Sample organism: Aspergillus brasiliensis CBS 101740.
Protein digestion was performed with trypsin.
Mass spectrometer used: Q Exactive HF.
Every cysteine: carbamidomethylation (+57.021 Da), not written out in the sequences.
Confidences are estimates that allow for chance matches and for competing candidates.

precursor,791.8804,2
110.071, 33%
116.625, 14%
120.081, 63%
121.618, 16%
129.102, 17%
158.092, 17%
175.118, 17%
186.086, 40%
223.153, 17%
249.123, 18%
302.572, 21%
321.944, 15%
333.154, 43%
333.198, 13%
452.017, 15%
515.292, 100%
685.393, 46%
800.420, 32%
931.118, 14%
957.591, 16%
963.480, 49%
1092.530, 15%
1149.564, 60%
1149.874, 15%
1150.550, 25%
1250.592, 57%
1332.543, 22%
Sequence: NAFTGEYDAVPATAR [very strong, 99%]
Modifications: none | Chemical formula: C69H103N19O24 | Calculated monoisotopic mass: 1581.7423 Da | Error: +2.5 ppm | Intensity explained: 61% | Organism: Aspergillus brasiliensis | Observed mass: 1581.746 Da
Interpreted peaks:
110.071, 33% <unassigned>
116.625, 14% <unassigned>
120.081, 63% <immonium F>
121.618, 16% <unassigned>
129.102, 17% <unassigned>
158.092, 17% <a2>
175.118, 17% <y1>
186.086, 40% <b2>
223.153, 17% <unassigned>
249.123, 18% <internal-FT>
302.572, 21% <unassigned>
321.944, 15% <unassigned>
333.154, 43% <b3>
333.198, 13% <unassigned>
452.017, 15% <unassigned>
515.292, 100% <y5>
685.393, 46% <y7>
800.420, 32% <y8>
931.118, 14% <unassigned>
957.591, 16% <unassigned>
963.480, 49% <y9>
1092.530, 15% <y10>
1149.564, 60% <unassigned>
1149.874, 15% <unassigned>
1150.550, 25% <unassigned>
1250.592, 57% <y12>
1332.543, 22% <unassigned>